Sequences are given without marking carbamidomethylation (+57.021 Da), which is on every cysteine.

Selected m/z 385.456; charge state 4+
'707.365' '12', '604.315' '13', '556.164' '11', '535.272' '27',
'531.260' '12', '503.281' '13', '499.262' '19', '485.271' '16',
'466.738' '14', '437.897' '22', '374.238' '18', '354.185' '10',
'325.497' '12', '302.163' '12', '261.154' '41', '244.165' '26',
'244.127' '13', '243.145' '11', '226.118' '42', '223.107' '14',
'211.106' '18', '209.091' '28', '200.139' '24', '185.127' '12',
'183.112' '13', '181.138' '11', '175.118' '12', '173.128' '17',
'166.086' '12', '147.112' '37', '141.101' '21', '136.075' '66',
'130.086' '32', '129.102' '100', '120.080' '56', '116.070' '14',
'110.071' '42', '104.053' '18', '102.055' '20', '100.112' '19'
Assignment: NLNKPQHGFELNK, 99%
Protein: Methylcytosine dioxygenase TET1 (TET1, Q8NFU7) | Measured neutral mass: 1537.795 Da | Residues the ladder does not order: N1-L2, N3-K4, P5-H7, G8-F9
Identified fragments:
ion	m/z
y1-H2O+	129.102
imm(F)	120.080
imm(H)	110.071
PQ internal	226.118
y2+	261.154
y1+	147.112
y1-NH3+	130.086
y9++	535.272
a2+	200.139
y11+++	437.897
imm(E)	102.055
y3+	374.238
b2-NH3+	211.106
y4-H2O+	485.271
y2-NH3+	244.127
y4+	503.281
y6+	707.365
y2-H2O+	243.145
y6++	354.185

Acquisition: Organism: Homo sapiens. Conditions of this sample: material: cultured cells; method: SILAC triplex (light, medium, heavy), Q Exactive HCD DDA; mixed cell types: embryonic stem cells, embryonic stem cell-derived MSC, bone marrow-derived MSC; extract: chromatin-bound protein fraction; fraction: 11. Peptides were produced with trypsin as the protease. Fragmentation was carried out by HCD.